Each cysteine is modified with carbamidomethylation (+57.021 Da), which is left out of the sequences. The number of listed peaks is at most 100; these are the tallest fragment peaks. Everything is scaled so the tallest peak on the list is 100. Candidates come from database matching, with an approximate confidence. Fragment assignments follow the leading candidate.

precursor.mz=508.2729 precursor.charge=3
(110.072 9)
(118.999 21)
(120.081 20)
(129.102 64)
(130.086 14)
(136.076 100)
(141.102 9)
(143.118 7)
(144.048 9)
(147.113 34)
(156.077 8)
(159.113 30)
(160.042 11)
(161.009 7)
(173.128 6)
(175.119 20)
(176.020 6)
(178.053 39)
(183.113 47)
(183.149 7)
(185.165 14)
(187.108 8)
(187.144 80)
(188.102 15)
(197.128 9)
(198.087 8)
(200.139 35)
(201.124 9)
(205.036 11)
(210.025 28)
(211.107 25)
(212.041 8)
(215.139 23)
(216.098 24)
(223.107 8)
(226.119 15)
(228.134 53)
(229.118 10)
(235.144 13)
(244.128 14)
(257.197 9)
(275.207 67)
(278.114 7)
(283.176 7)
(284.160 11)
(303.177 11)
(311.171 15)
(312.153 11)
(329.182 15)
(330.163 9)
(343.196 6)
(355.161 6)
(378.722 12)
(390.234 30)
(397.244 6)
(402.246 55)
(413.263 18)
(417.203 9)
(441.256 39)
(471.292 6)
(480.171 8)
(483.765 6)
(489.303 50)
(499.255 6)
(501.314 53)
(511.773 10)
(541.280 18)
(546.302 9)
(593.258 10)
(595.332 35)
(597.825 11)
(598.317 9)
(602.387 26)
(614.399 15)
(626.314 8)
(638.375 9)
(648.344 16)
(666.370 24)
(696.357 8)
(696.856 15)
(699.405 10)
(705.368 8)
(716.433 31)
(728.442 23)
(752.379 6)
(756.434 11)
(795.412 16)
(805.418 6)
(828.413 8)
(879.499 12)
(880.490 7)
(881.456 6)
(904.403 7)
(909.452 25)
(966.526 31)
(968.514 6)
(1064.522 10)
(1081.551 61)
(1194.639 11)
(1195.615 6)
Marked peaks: 147.113 (y1 +K) | 275.207 (y2 +K) | 390.234 (y3 +D) | 489.303 (y4 +V) | 602.387 (y5 +I) | 716.433 (y6 +N) | 879.499 (y7 +Y) | 966.526 (y8 +S) | 483.765 (y8^2) | 1081.551 (y9 +D) | 541.280 (y9^2) | 1194.639 (y10 +L) | 597.825 (y10^2) | 648.344 (y11^2 +T) | 705.368 (y12^2 +N) | 228.134 (b2 +LN) | 329.182 (b3 +T) | 129.102 (y1-H2O) | 130.086 (y1-NH3) | 257.197 (y2-H2O) | 187.108 (y3-NH3^2) | 471.292 (y4-H2O) | 699.405 (y6-NH3) | 1064.522 (y9-NH3) | 696.357 (y12-H2O^2) | 696.856 (y12-NH3^2) | 211.107 (b2-NH3) | 311.171 (b3-H2O) | 312.153 (b3-NH3) | 626.314 (b6-H2O) | 904.403 (b8-NH3) | 200.139 (a2) | 187.144 (TL-CO internal) | 188.102 (NT-CO internal) | 197.128 (TL-H2O internal) | 198.087 (NT-H2O internal) | 201.124 (LD-CO internal) | 215.139 (TL internal) | 216.098 (NT internal) | 229.118 (LD internal) | 244.128 (DK internal) | 278.114 (YN internal) | 330.163 (TLD internal) | 343.196 (VDK internal) | 480.171 (DSYN internal) | 136.076 (immonium Y)
Best hit: LNTLDSYNIVDKK
How sure: 99%
Molecular formula: C67H111N17O23
Monoisotopic mass: 1521.8039 Da
Mass error: -4.6 ppm
Matched intensity: 56%
Bond coverage: 12 of 12
Residues the ladder does not order: none

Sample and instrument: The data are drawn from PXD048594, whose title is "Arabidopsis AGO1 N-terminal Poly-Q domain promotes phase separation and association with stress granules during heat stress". Origin (species): Arabidopsis thaliana. Digestion: trypsin. The data come from Q Exactive Plus.